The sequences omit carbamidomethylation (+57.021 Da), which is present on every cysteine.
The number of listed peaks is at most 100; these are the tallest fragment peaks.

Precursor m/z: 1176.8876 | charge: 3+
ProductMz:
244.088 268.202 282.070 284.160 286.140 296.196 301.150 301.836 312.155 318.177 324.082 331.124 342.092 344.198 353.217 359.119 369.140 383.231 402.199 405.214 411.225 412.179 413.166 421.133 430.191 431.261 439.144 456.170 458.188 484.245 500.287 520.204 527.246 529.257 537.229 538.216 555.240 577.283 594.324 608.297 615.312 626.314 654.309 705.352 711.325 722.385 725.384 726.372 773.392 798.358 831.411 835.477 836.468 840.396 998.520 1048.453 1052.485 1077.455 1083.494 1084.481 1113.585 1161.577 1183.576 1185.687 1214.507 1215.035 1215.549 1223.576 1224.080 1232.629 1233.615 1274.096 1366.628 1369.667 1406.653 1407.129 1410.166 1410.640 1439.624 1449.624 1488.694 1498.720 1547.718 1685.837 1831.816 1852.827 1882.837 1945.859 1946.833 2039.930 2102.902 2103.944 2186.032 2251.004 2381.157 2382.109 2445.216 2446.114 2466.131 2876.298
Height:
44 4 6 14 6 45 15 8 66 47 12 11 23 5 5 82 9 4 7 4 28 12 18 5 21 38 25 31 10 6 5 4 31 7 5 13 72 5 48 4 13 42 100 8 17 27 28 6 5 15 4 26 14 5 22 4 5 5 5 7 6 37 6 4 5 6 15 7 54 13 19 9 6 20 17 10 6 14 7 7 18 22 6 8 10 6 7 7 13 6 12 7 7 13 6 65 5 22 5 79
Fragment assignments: 318.177 y3, 431.261 y4, 594.324 y5, 722.385 y6, 835.477 y7, 998.520 y8, 1161.577 y9, 1232.629 y10, 1369.667 y11, 1498.720 y12, 1831.816 y14, 2446.114 y20, 1223.576 y20++, 359.119 b3, 456.170 b4, 555.240 b5, 654.309 b6, 711.325 b7, 798.358 b8, 1083.494 b11, 301.150 y3-NH3, 705.352 y6-NH3, 608.297 y10-NH3++, 2186.032 y18-CH4SO, 342.092 b3-NH3, 439.144 b4-NH3, 537.229 b5-H2O, 538.216 b5-NH3, 331.124 a3, 527.246 a5, 626.314 a6, 286.140 int GEV, 296.196 int PVV, 312.155 int DPV, 344.198 int PVF, 353.217 int PVVG, 405.214 int YLQ, 411.225 int DPVV, 500.287 int PVFGV, 615.312 int PVFGVD
Best candidate: DQDPVVGSGEVPVFGVDM(+15.99)WEHAYYLQYLNGK
Chance of being right: 99%
Chemical formula: C161H230N38O50S | Precursor mass error: +1.9 ppm | Bonds covered: 18 of 30 | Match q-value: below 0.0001 | Source protein: Superoxide dismutase (SMACR_03915, A0A8S9A464) | Order not shown by the fragments: D1-D3, G9-V11, P12-D17, M18-W19, N29-K31

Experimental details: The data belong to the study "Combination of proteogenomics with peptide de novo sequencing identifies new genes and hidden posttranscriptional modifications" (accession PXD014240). organism=Sordaria macrospora. Sample details: strain: R19027 (wild type); genotype: wild type; genome: PRJNA391581; material: mycelium; time: 7 days; medium: BMM liquid medium; method: trypsin digestion, pH 8. Enzyme used for proteolysis: trypsin.